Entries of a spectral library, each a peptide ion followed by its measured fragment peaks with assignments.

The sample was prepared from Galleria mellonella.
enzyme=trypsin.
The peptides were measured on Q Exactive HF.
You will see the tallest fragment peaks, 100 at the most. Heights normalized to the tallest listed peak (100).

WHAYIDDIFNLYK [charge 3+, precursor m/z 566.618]
(200.140 9%) (NL-CO internal); (201.124 13%) (ID-CO internal); (203.067 2%) (DD-CO internal); (207.114 2%) (AY-CO internal); (209.104 9%) (HA internal)
(213.050 2%); (217.098 7%); (224.119 9%); (228.135 7%) (NL internal); (229.119 6%) (ID internal)
(231.062 8%) (DD internal); (233.165 3%) (IF-CO internal); (234.124 4%) (FN-CO internal); (235.108 3%) (AY internal); (237.099 2%)
(245.093 5%); (249.161 7%) (YI-CO internal); (257.116 2%); (261.160 2%) (IF internal); (262.119 54%) (FN internal)
(265.629 3%); (277.156 2%) (YI internal); (279.123 3%); (292.167 6%) (y2-H2O+); (295.115 3%)
(296.151 6%) (a2+); (298.140 3%); (307.120 16%); (310.177 46%) (y2+); (313.658 2%)
(322.172 7%); (324.147 87%) (b2+); (330.182 4%); (342.691 2%) (y5++); (344.144 6%) (IDD internal)
(347.208 2%); (348.193 2%) (AYI internal); (350.162 3%); (354.157 5%); (357.214 2%)
(372.168 8%) (HAY internal); (374.172 2%); (375.204 36%) (IFN internal); (377.175 4%) (b3-H2O+); (378.160 3%)
(385.168 2%); (391.198 7%) (NLY internal); (395.184 69%) (b3+); (400.162 11%); (423.261 19%) (y3+)
(457.253 2%); (463.243 3%); (485.251 5%) (HAYI internal); (488.284 2%) (IFNL internal); (490.232 3%) (DIFN internal)
(493.246 6%); (502.268 2%); (504.282 2%); (507.206 2%) (YIDD internal); (510.207 2%)
(510.273 4%); (513.224 4%); (513.596 2%); (520.278 10%) (y4-NH3+); (530.254 13%) (a4+)
(537.304 32%) (y4+); (538.315 8%); (541.220 6%); (558.247 40%) (b4+); (578.250 3%)
(581.269 3%) (b9++); (600.281 3%); (603.315 2%); (604.325 2%); (626.309 4%)
(627.320 2%); (643.332 6%) (y10-H2O++); (654.308 2%); (667.352 4%) (y5-NH3+); (671.332 20%) (b5+)
(684.373 100%) (y5+); (715.307 9%); (733.862 2%); (738.313 3%); (769.344 3%)
(786.359 9%) (b6+); (788.304 2%); (797.457 9%) (y6+); (866.345 3%); (873.402 2%)
(874.394 2%); (883.371 5%) (b7-H2O+); (884.367 8%); (895.464 2%) (y7-NH3+); (901.386 50%) (b7+)
(912.488 8%) (y7+); (986.479 2%) (a8+); (1014.473 9%) (b8+); (1015.463 4%); (1027.504 6%) (y8+)
Reliability: 99%

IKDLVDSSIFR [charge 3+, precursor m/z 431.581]
(200.140 14%); (201.124 25%); (207.124 9%); (208.954 5%); (209.093 5%)
(217.099 8%); (226.119 13%); (228.135 5%); (229.119 16%); (233.166 21%)
(235.120 21%); (237.123 17%); (239.115 5%); (242.186 8%) (b2+); (244.130 13%)
(246.182 7%); (247.076 6%); (248.161 10%); (248.679 28%); (249.099 7%)
(249.160 11%); (251.149 5%); (254.114 6%); (260.114 5%); (261.159 6%)
(262.119 11%); (265.118 5%); (267.109 11%); (271.190 12%); (272.087 8%)
(272.134 11%); (305.161 25%) (y2-NH3+); (315.179 13%); (322.188 73%) (y2+); (324.146 10%)
(326.171 5%); (339.205 8%) (b3-H2O+); (344.977 7%); (349.209 7%); (357.169 5%)
(357.214 26%) (b3+); (359.157 8%); (361.200 7%); (370.138 7%); (373.696 9%)
(374.197 9%); (385.210 21%); (386.160 8%); (387.163 100%); (408.189 6%)
(409.200 5%); (411.261 20%); (418.246 4%) (y3-NH3+); (428.288 8%); (435.217 5%)
(435.272 51%) (y3+); (442.300 4%) (a4+); (454.228 5%); (456.284 9%) (KDLV internal); (459.274 13%)
(460.271 7%); (470.299 10%) (b4+); (472.243 10%); (481.274 8%); (500.247 37%)
(512.270 14%); (517.257 7%); (519.240 6%); (522.306 54%) (y4+); (532.289 5%)
(556.286 7%); (557.277 8%); (558.336 4%); (571.309 17%); (573.309 13%)
(575.288 4%); (583.281 12%); (584.276 5%); (591.330 6%) (y5-H2O+); (600.386 8%)
(601.298 14%); (603.279 9%); (605.336 7%); (609.337 54%) (y5+); (632.318 9%)
(649.331 9%); (673.363 4%); (675.350 4%); (688.345 8%); (703.334 6%)
(706.355 17%) (y6-H2O+); (714.363 6%); (716.359 8%); (724.364 48%) (y6+); (728.374 6%)
(746.385 30%); (805.421 6%) (y7-H2O+); (848.455 15%); (859.461 4%); (961.541 4%)
Reliability: 99%